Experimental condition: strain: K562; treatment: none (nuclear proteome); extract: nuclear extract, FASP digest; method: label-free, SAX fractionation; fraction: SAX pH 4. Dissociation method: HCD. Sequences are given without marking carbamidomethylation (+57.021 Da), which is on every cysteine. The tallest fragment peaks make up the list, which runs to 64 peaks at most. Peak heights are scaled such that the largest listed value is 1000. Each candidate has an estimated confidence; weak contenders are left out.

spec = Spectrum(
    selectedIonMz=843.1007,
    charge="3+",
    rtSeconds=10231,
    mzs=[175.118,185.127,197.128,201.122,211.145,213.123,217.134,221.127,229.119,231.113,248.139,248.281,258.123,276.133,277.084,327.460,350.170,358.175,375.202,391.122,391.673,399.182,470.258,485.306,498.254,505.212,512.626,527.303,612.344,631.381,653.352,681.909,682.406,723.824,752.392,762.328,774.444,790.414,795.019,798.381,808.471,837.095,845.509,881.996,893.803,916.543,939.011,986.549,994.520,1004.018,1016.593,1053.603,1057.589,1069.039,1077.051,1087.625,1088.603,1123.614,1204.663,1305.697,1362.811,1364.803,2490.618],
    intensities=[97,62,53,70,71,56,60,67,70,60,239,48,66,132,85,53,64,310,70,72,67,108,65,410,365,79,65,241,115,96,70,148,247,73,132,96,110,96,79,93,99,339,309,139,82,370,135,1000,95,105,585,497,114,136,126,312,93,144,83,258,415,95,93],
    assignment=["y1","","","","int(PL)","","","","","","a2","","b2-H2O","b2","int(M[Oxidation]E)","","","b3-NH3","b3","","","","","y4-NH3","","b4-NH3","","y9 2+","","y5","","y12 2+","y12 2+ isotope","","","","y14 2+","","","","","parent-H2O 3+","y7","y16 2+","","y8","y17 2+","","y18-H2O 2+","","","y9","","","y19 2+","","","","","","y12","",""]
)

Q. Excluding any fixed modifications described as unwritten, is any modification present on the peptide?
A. Yes, this peptide has oxidation on M4.

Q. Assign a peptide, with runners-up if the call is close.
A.
- QFVM[Oxidation]ENSQNAPLVHATLETLLR	high, 99%

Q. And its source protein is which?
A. Exportin-1 (XPO1, O14980), residues 210 to 231.

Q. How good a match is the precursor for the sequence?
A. The deviation from the calculated m/z of 843.1040 is -3.9 ppm.

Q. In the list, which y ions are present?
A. y1, y5, y7, y8, y9, y12, y14, y16, y17 and y19.